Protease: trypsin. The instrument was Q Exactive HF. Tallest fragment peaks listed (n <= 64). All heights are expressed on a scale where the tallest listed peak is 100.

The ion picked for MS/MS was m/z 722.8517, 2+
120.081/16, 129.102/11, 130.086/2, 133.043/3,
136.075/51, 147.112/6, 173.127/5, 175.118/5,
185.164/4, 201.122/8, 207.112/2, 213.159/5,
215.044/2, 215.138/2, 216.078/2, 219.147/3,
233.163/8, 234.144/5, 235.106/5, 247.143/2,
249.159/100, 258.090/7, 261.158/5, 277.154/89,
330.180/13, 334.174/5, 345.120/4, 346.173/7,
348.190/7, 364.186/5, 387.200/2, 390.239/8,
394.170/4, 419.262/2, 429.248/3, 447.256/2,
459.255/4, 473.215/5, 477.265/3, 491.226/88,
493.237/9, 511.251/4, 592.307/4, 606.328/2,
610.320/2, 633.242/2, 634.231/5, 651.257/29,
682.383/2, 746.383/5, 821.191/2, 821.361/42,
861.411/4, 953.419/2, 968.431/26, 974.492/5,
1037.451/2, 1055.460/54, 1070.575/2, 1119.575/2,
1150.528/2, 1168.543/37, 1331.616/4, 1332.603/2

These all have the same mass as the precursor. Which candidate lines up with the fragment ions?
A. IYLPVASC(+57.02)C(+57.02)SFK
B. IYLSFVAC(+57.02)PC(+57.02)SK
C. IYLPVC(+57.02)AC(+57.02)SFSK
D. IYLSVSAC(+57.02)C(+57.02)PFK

B. For the b and y ions, the match counts are 6 for A, 13 for B, 8 for C and 8 for D.

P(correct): 99%
Annotated peaks:
- 147.112: y1 +K
- 234.144: y2 +S
- 394.170: y3 +C(+57.02)
- 491.226: y4 +P
- 651.257: y5 +C(+57.02)
- 821.361: y7 +VA
- 968.431: y8 +F
- 1055.460: y9 +S
- 1168.543: y10 +L
- 1331.616: y11 +Y
- 277.154: b2 +IY
- 390.239: b3 +L
- 477.265: b4 +S
- 129.102: y1-H2O
- 130.086: y1-NH3
- 473.215: y4-H2O
- 633.242: y5-H2O
- 634.231: y5-NH3
- 1037.451: y9-H2O
- 1150.528: y10-H2O
- 459.255: b4-H2O
- 606.328: b5-H2O
- 249.159: a2
- 173.127: internal LS-CO
- 201.122: internal LS
- 207.112: internal SF-CO
- 219.147: internal FV-CO
- 235.106: internal SF
- 247.143: internal FV
- 258.090: internal C(+57.02)P
- 330.180: internal LSF-H2O
- 334.174: internal SFV
- 345.120: internal PC(+57.02)S
- 346.173: internal YLS-H2O
- 348.190: internal LSF
- 364.186: internal YLS
- 447.256: internal LSFV
- 511.251: internal YLSF
- 120.081: imm(F)
- 133.043: imm(C(cam))
- 136.075: imm(Y)